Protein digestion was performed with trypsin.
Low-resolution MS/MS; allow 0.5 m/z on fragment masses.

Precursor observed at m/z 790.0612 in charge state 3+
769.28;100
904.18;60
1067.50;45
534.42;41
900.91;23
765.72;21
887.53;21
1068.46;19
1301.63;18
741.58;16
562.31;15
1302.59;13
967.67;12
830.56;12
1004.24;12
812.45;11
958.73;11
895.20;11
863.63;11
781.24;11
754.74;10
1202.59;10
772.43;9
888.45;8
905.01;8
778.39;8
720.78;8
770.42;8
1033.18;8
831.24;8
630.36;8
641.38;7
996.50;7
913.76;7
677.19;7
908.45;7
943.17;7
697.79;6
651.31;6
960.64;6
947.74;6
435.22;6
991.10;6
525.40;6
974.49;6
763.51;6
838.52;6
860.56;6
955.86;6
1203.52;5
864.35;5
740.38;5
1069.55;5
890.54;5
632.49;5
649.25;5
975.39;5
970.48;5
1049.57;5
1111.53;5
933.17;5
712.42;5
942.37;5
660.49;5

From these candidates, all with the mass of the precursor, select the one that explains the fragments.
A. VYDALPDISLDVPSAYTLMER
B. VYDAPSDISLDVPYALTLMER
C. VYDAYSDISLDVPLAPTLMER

Candidate A.

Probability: 99%
Peak identities: 435.22 is y3, 534.42 is y9^2, 562.31 is b5, 649.25 is y5, 651.31 is b12^2, 697.79 is y12^2, 741.58 is y13^2, 812.45 is y6, 860.56 is b16^2, 887.53 is b8, 888.45 is b8+i, 895.20 is y16-H2O^2, 904.18 is y16^2, 958.73 is b18-H2O^2, 960.64 is y17^2, 967.67 is b18^2, 970.48 is y8, 974.49 is b9, 1033.18 is b19^2, 1049.57 is y9-H2O, 1067.50 is y9, 1068.46 is y9+i, 1202.59 is b11, 1203.52 is b11+i, 1301.63 is b12, 1302.59 is b12+i